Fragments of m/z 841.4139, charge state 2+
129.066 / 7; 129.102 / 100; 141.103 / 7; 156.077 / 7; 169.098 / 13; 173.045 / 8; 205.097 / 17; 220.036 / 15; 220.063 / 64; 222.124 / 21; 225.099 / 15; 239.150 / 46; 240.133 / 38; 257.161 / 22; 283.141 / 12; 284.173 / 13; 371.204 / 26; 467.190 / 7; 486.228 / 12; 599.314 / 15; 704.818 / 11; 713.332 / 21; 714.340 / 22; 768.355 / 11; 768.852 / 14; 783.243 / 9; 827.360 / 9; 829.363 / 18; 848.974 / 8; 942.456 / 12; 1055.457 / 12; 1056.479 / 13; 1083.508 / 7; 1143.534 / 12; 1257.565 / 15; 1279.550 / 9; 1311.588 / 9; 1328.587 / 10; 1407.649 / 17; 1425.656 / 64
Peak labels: 284.17 (y2+) | 371.20 (y3+) | 486.23 (y4+) | 599.31 (y5+) | 714.34 (y6+) | 829.36 (y7+) | 942.46 (y8+) | 1056.48 (y9+) | 1143.53 (y10+) | 1257.57 (y11+) | 1328.59 (y12+) | 1425.66 (y13+) | 713.33 (y13++) | 257.16 (b2+) | 1083.51 (b10+) | 768.36 (b14++) | 129.10 (y1-H2O+) | 1311.59 (y12-NH3+) | 1407.65 (y13-H2O+) | 704.82 (y13-NH3++) | 768.85 (y14-NH3++) | 239.15 (b2-H2O+) | 240.13 (b2-NH3+) | 141.10 (int. PA-CO) | 169.10 (int. PA) | 225.10 (int. SH) | 283.14 (int. PAN)
Plausible peptides:
1) KQPANSNLDDIDSHK (prob. 0.99)
PTMs: none
Chemical formula: C69H112N22O27
Calculated monoisotopic mass: 1680.8067 Da
Mass error: +3.9 ppm
Matched intensity: 75%
Bond coverage: 13 of 14
Source protein: Parasitophorous vacuolar protein 2 (PF3D7_1226900, Q8I5E9)
Residues: 305-319
Protein's organism: Plasmodium falciparum
Neutral mass: 1680.813 Da

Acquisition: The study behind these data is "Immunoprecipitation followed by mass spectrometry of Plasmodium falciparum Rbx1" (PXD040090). Sample species: Plasmodium falciparum 3D7. Conditions of this sample: genotype: episomal PfRbx1-myc expression; treatment: Myc-Trap immunoprecipitation; extract: anti-Myc immunoprecipitate eluate. The digesting enzyme was trypsin. The instrument was Q Exactive HF, and the fragmentation method was HCD.